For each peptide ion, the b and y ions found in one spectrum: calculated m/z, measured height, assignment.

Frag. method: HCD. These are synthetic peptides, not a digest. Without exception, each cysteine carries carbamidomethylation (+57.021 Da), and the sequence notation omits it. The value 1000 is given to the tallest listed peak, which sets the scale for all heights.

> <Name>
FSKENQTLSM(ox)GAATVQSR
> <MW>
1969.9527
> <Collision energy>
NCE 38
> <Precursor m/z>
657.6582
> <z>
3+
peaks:
175.119 = 166 (y(1)+)
235.108 = 66 (b(2)+)
262.151 = 83 (y(2)+)
363.203 = 31 (b(3)+)
367.677 = 32 (b(6)++)
390.210 = 222 (y(3)+)
418.201 = 66 (b(7)++)
489.278 = 294 (y(4)+)
492.245 = 88 (b(4)+)
590.326 = 546 (y(5)+)
606.288 = 76 (b(5)+)
620.287 = 18 (b(11)++)
661.363 = 917 (y(6)+)
732.400 = 269 (y(7)+)
789.421 = 1000 (y(8)+)
835.394 = 96 (b(7)+)
936.457 = 69 (y(9)+)
948.479 = 49 (b(8)+)
1023.489 = 118 (y(10)+)
END

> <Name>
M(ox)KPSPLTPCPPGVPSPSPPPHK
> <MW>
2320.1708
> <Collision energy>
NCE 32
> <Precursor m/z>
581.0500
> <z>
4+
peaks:
147.113 = 96 (y(1)+)
191.116 = 22 (y(3)++)
276.138 = 72 (b(2)+)
279.141 = 99 (b(5)++)
284.172 = 33 (y(2)+)
288.169 = 108 (y(5)++)
335.683 = 35 (b(6)++)
380.211 = 400 (y(7)++)
381.224 = 94 (y(3)+)
386.207 = 151 (b(7)++)
460.222 = 50 (b(4)+)
472.253 = 230 (y(9)++)
478.277 = 152 (y(4)+)
485.247 = 21 (y(14)+++)
563.275 = 34 (b(10)++)
575.330 = 495 (y(5)+)
598.825 = 92 (y(12)++)
647.351 = 1000 (y(13)++)
662.362 = 130 (y(6)+)
670.359 = 245 (b(6)+)
689.846 = 23 (b(13)++)
727.366 = 66 (y(14)++)
759.415 = 275 (y(7)+)
771.407 = 306 (b(7)+)
775.893 = 57 (y(15)++)
846.447 = 94 (y(8)+)
943.500 = 271 (y(9)+)
1028.490 = 76 (b(9)+)
1196.642 = 51 (y(12)+)
1293.695 = 62 (y(13)+)
END

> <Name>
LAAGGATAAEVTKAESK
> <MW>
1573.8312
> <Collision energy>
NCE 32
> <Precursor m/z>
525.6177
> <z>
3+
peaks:
147.113 = 525 (y(1)+)
185.128 = 850 (b(2)+)
234.145 = 291 (y(2)+)
256.166 = 107 (b(3)+)
434.225 = 170 (y(4)+)
481.761 = 108 (y(9)++)
517.280 = 105 (y(10)++)
562.320 = 161 (y(5)+)
567.804 = 288 (y(11)++)
603.322 = 174 (y(12)++)
660.344 = 779 (y(14)++)
663.367 = 287 (y(6)+)
695.862 = 1000 (y(15)++)
731.381 = 625 (y(16)++)
762.436 = 265 (y(7)+)
891.478 = 237 (y(8)+)
962.515 = 511 (y(9)+)
1033.552 = 297 (y(10)+)
1134.600 = 125 (y(11)+)
END

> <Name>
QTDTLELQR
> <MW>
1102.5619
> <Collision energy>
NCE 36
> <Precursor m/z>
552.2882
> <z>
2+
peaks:
175.119 = 346 (y(1)+)
230.114 = 60 (b(2)+)
303.178 = 201 (y(2)+)
345.140 = 17 (b(3)+)
416.262 = 562 (y(3)+)
545.304 = 1000 (y(4)+)
658.388 = 588 (y(5)+)
759.436 = 466 (y(6)+)
874.463 = 659 (y(7)+)
975.511 = 185 (y(8)+)
END

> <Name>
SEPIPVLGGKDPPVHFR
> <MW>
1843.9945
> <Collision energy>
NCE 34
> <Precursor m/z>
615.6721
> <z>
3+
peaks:
175.119 = 291 (y(1)+)
217.082 = 226 (b(2)+)
314.135 = 65 (b(3)+)
322.187 = 76 (y(2)+)
328.187 = 35 (y(5)++)
376.714 = 261 (y(6)++)
459.246 = 44 (y(3)+)
555.296 = 122 (y(10)++)
558.315 = 37 (y(4)+)
611.838 = 300 (y(11)++)
644.351 = 29 (b(13)++)
655.367 = 76 (y(5)+)
661.372 = 73 (y(12)++)
709.899 = 869 (y(13)++)
752.420 = 1000 (y(6)+)
766.441 = 57 (y(14)++)
814.967 = 99 (y(15)++)
867.447 = 81 (y(7)+)
1109.585 = 116 (y(10)+)
1222.669 = 48 (y(11)+)
1418.790 = 36 (y(13)+)
END

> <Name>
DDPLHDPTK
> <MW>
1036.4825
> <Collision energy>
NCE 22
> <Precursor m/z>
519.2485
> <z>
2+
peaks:
147.113 = 29 (y(1)+)
231.061 = 43 (b(2)+)
248.160 = 7 (y(2)+)
328.114 = 35 (b(3)+)
345.213 = 360 (y(3)+)
404.222 = 1000 (y(7)++)
441.198 = 14 (b(4)+)
460.240 = 59 (y(4)+)
461.735 = 184 (y(8)++)
578.257 = 27 (b(5)+)
597.299 = 79 (y(5)+)
693.284 = 319 (b(6)+)
710.383 = 33 (y(6)+)
807.436 = 102 (y(7)+)
891.384 = 37 (b(8)+)
END

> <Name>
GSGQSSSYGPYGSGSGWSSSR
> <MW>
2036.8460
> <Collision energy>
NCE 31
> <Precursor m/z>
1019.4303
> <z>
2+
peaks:
145.061 = 62 (b(2)+)
175.119 = 72 (y(1)+)
202.082 = 21 (b(3)+)
262.151 = 75 (y(2)+)
330.141 = 97 (b(4)+)
349.183 = 122 (y(3)+)
417.173 = 89 (b(5)+)
436.215 = 221 (y(4)+)
504.205 = 40 (b(6)+)
591.237 = 32 (b(7)+)
614.273 = 41 (y(12)++)
622.294 = 63 (y(5)+)
642.784 = 36 (y(13)++)
679.316 = 140 (y(6)+)
724.315 = 20 (y(14)++)
754.300 = 41 (b(8)+)
766.348 = 97 (y(7)+)
811.322 = 27 (b(9)+)
823.369 = 250 (y(8)+)
910.401 = 182 (y(9)+)
967.423 = 407 (y(10)+)
1130.486 = 66 (y(11)+)
1227.539 = 537 (y(12)+)
1284.560 = 1000 (y(13)+)
1447.624 = 264 (y(14)+)
1534.656 = 224 (y(15)+)
1621.688 = 132 (y(16)+)
1708.720 = 98 (y(17)+)
END

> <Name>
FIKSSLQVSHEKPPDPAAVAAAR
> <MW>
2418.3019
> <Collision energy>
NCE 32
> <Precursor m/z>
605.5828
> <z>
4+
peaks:
175.119 = 79 (y(1)+)
246.156 = 15 (y(2)+)
261.160 = 123 (b(2)+)
317.193 = 109 (y(3)+)
363.716 = 306 (y(8)++)
388.230 = 373 (y(4)+)
402.734 = 35 (b(7)++)
469.756 = 18 (y(10)++)
476.287 = 20 (b(4)+)
477.256 = 25 (y(14)+++)
487.299 = 278 (y(5)+)
494.609 = 31 (b(13)+++)
506.267 = 53 (y(15)+++)
518.283 = 500 (y(11)++)
526.959 = 27 (b(14)+++)
539.290 = 26 (y(16)+++)
558.336 = 442 (y(6)+)
563.319 = 41 (b(5)+)
565.302 = 471 (b(15)+++)
582.330 = 64 (y(12)++)
597.653 = 20 (b(16)+++)
621.332 = 107 (b(17)+++)
628.835 = 32 (b(11)++)
629.373 = 163 (y(7)+)
645.011 = 86 (b(18)+++)
648.681 = 22 (y(19)+++)
676.403 = 48 (b(6)+)
677.692 = 125 (y(20)+++)
678.034 = 180 (b(19)+++)
715.381 = 72 (y(14)++)
720.390 = 280 (y(21)+++)
726.426 = 1000 (y(8)+)
758.897 = 85 (y(15)++)
804.461 = 48 (b(7)+)
808.431 = 37 (y(16)++)
841.453 = 49 (y(9)+)
847.449 = 119 (b(15)++)
872.460 = 31 (y(17)++)
938.505 = 75 (y(10)+)
1016.547 = 28 (b(19)++)
1035.558 = 140 (y(11)+)
1163.653 = 21 (y(12)+)
1256.663 = 24 (b(11)+)
END